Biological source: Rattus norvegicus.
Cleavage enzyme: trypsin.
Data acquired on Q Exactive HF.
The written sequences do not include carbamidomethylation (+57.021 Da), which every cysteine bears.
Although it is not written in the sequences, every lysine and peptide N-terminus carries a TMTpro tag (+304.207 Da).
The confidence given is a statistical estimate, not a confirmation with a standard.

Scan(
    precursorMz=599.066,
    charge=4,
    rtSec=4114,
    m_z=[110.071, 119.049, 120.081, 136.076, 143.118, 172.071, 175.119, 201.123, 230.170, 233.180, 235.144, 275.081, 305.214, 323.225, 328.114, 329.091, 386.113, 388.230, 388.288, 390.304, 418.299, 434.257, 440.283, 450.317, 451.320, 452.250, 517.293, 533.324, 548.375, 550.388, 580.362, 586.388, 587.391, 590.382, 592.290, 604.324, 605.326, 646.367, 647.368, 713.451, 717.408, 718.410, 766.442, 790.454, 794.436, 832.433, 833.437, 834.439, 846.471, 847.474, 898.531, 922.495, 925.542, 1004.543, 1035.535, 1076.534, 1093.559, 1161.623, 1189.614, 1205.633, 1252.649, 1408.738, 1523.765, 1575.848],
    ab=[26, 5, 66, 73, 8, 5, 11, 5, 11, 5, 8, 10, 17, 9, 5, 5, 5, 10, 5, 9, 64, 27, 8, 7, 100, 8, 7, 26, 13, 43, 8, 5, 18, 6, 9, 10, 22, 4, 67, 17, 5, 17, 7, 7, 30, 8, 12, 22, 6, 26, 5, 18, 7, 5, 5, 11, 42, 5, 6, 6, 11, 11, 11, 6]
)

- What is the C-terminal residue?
  Lysine (K).

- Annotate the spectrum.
  y1	451.320
y2	550.388
y3	713.451
y6	898.531
b1	434.257
b2	533.324
b3	647.368
b4	794.436
b5	922.495
b7	1093.559
b7-NH3	1076.534
b8-NH3	1189.614
a4	766.442
int(NG)	172.071
int(CGG)	275.081
imm. F	120.081
imm. Y	136.076
whole tag	305.214

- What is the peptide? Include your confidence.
  EVNFQNGIECGGAYVK
Estimated confidence: very high, 99%

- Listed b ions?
  b1, b2, b3, b4, b5 and b7.

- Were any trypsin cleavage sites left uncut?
  No missed sites.